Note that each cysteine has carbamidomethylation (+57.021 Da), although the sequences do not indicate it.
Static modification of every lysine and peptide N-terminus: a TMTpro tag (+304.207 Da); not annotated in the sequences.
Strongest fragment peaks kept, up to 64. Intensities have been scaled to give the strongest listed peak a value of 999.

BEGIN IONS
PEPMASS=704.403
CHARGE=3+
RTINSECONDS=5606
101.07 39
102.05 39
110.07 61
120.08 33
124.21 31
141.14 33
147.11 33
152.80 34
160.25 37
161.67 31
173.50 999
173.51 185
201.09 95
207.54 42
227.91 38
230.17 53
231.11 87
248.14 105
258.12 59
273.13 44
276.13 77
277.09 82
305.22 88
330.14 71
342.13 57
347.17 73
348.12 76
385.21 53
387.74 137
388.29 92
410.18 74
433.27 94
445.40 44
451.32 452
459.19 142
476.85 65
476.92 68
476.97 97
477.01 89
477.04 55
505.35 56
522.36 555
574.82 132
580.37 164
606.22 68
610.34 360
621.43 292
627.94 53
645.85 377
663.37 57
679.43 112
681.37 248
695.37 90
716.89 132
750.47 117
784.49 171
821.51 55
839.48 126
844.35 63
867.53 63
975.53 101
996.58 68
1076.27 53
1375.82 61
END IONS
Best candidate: RVVDTESGAAAAVEK (0.99)
Modified residues: only the fixed ones
Molecular formula: C78[13C]14H157N21[15N]4O30
Monoisotopic mass: 2110.1879 Da
Intensity explained: 32%
Bond coverage: 8 of 14
Source protein: DNA (cytosine-5)-methyltransferase 1 (Dnmt1, P13864)
Position in protein: 202-216
Species: Mus musculus
Precursor neutral mass: 2110.187 Da
Order taken from the database: R1-D4, T5-G8
Fragment ions:
ion	m/z
E immonium	102.05
cleaved tag	305.22
b4(2+)	387.74
y1	451.32
b8(2+)	574.82
y2	580.37
b9(2+)	610.34
b10(2+)	645.85
y3	679.43
b11(2+)	681.37
b12(2+)	716.89
y4	750.47
y5	821.51

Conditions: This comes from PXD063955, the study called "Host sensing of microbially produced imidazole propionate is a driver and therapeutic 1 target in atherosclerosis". Species sampled: Mus musculus. Digestion protease: trypsin. Run on Orbitrap Fusion, fragmented with HCD.